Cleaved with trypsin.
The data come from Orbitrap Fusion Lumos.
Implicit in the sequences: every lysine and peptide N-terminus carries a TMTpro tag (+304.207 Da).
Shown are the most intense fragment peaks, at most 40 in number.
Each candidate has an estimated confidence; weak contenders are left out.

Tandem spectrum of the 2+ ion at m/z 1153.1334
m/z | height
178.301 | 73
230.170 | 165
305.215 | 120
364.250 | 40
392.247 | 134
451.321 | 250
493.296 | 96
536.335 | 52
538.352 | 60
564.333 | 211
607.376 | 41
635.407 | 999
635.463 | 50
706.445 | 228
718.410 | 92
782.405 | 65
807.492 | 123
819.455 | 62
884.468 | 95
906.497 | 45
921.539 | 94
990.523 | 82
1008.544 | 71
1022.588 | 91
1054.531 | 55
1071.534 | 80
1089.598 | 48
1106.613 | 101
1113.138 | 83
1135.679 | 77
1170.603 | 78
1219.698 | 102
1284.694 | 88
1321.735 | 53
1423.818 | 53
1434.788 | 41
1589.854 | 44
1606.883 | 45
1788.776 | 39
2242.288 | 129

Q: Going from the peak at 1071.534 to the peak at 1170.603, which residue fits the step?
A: It works out to 99.069, which fits valine (V) (residue mass 99.068).

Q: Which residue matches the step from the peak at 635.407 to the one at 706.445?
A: The distance between the peaks is 71.038, which fits the residue mass of alanine (A), 71.037.

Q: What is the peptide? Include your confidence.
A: STAAM[+15.9949]TSTVLTNTAPSK, near certain

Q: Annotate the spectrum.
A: 635.407 is y3, 451.321 is y1, 706.445 is y4, 564.333 is b3, 392.247 is b1, 807.492 is y5, 305.215 is cleaved tag, 1106.613 is b9-CH4SO, 493.296 is b2, 921.539 is y6, 718.410 is b5-CH4SO, 1022.588 is y7, 1071.534 is b8, 1170.603 is b9, 782.405 is b5, 819.455 is b6-CH4SO, 538.352 is y2, 536.335 is a3, 1434.788 is b12-CH4SO, 364.250 is a1

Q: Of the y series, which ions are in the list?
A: y1, y2, y3, y4, y5, y6 and y7.

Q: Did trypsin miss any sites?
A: No missed sites.